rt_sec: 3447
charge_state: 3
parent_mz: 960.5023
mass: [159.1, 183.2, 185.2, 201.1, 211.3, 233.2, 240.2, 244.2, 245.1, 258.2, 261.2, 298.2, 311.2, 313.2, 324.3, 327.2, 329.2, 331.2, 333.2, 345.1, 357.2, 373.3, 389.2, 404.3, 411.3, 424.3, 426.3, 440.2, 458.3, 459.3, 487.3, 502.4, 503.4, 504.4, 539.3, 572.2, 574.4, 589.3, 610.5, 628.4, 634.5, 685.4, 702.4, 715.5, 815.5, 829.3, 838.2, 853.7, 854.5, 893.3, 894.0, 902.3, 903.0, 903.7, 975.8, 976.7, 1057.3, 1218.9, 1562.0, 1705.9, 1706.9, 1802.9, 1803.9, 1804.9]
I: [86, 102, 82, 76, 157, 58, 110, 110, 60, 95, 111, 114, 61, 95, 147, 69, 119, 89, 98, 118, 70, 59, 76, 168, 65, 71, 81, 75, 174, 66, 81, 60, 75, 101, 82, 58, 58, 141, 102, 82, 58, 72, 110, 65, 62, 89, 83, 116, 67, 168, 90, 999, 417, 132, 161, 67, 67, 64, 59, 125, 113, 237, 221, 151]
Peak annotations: y2 +NK 261.2 | y4 +QI 502.4 | y13^3+ 503.4 | y15 +PT 1705.9 | y15^2+ 853.7 | y16 +P 1802.9 | y17^2+ +F 975.8 | y18^2+ +Y 1057.3 | y24^3+ 894.0 | b2 +IS 201.1 | b3 +G 258.2 | b10^2+ 539.3 | y2-NH3 244.2 | b2-H2O 183.2 | b3-H2O 240.2 | b5-H2O 426.3 | a4 329.2 | y16^2+ or y7 902.3 | y15 M+1 1706.9 | y16 M+1 1803.9
Assignment: ISGVSPLLYFPPTTTSTTNREDQINK
Reliability: probable
Elemental formula: C127H203N33O43 | Error: +4.8 ppm | Explained intensity: 42% | Species: Trypanosoma brucei

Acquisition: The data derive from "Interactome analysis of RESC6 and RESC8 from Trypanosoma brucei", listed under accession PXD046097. The specimen is from Trypanosoma brucei. Conditions of this sample: strain: procyclic form 29-13; material: mitochondrial extract; extract: streptavidin pulldown of biotinylated proteins; genotype: RESC8-TurboID, RESC14 RNAi. Digest: trypsin. Which instrument and fragmentation? Orbitrap Fusion Lumos and HCD. MS2 resolution: low (0.5 m/z tolerance).